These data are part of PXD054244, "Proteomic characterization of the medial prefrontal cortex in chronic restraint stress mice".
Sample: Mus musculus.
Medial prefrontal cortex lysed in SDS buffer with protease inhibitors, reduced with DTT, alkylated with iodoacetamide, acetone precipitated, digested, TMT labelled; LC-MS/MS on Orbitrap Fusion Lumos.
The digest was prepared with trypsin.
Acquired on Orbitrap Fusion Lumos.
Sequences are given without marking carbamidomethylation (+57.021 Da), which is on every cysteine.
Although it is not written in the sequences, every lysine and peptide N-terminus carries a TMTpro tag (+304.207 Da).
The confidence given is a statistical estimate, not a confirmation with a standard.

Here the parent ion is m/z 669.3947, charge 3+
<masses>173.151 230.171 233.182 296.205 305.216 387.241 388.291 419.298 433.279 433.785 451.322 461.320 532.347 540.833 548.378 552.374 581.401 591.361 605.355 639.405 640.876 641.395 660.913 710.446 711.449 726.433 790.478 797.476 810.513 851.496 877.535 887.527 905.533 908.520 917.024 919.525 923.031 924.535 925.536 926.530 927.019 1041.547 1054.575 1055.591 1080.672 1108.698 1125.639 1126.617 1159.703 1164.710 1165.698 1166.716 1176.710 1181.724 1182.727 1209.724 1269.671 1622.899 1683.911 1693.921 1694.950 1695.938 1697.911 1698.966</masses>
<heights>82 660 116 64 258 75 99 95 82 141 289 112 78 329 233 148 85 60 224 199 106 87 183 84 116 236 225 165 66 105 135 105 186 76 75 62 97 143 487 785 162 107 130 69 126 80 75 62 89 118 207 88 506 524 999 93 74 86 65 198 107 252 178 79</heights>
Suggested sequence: KEVDEASSTK
Assignment confidence: 0.99
Elemental formula: C68[13C]21H151N15[15N]6O29
Monoisotopic mass: 2005.1513 Da
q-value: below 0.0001
Order taken from the database: none
Peak annotations: y6 = 926.530, b4++ = 540.833, y1 = 451.322, cleaved tag = 305.216, y4 = 726.433, b5++ = 605.355, y3 = 639.405, y5 = 797.476, y2 = 552.374, b2++ = 433.785, b4 = 1080.672, y7 = 1041.547, b6++ = 640.876, b5 = 1209.724, y6-H2O = 908.520, y9 = 1269.671